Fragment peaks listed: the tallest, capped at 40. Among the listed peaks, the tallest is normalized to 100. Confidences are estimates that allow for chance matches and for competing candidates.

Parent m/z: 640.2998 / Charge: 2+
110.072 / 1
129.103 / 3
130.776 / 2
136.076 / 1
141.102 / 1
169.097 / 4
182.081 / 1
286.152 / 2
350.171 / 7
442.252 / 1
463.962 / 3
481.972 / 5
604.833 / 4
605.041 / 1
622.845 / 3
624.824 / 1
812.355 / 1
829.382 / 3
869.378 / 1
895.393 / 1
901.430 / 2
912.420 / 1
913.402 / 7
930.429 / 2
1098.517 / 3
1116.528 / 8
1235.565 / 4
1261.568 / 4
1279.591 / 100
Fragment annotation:
  1279.591 precursor
  350.171 y3
  913.402 b7-NH3
  1098.517 b9
  829.382 b6
  930.429 b7
  286.152 b2
  182.081 y1
  442.252 b3
  812.355 b6-NH3
  912.420 b7-H2O
  136.076 imm Y
First choice: REREEETPAY, 0.99
Chemical formula: C53H82N16O21; Mass error: +0.8 ppm; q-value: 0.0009; From protein: Protein OS-9 (OS9, Q13438); Position in protein: 84-93; Taxon: Homo sapiens; Neutral mass: 1278.585 Da; Stretches of unproven order: R1-E2, P8-A9

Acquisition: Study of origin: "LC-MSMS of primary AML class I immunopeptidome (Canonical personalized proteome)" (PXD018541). The biological material was derived from Homo sapiens. Conditions of this sample: material: leukemic blasts; clinical group: acute myeloid leukemia; extract: MHC class I peptides. The peptides were measured without protease digestion. Recorded on Q Exactive HF.